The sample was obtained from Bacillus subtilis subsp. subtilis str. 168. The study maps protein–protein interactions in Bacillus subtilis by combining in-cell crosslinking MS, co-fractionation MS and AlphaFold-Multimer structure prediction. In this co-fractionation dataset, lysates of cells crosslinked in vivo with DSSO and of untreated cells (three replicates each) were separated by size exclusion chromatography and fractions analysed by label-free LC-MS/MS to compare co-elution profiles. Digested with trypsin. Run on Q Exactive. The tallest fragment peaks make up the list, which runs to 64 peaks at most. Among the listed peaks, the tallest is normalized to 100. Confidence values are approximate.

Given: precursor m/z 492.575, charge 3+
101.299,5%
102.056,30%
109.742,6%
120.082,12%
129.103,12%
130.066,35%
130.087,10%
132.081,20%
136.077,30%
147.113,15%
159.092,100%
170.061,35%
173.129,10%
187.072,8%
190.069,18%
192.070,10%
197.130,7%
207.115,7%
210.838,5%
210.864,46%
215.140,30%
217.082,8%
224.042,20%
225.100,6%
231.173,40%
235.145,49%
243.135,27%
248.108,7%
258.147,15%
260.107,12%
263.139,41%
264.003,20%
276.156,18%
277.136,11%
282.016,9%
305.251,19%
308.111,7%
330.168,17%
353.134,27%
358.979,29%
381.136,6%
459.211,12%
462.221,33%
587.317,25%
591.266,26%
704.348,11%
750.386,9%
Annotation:
147.11 → y1 +K
276.16 → y2 +E
462.22 → y4 +GE
591.27 → y5 +E
704.35 → y6 +L
243.14 → b2 +IE
330.17 → b3 +S
459.21 → b4 +E
129.10 → y1-18
130.09 → y1-17
258.15 → y2-18
130.07 → y2-17(2+)
215.14 → a2
102.06 → imm. E
Suggested sequence: IESEIAELEGEEK
ID confidence: very high
Monoisotopic mass: 1474.7039 Da
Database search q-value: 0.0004
Neutral mass: 1474.703 Da
Stretches of unproven order: I1-E2, I5-E7, G10-E11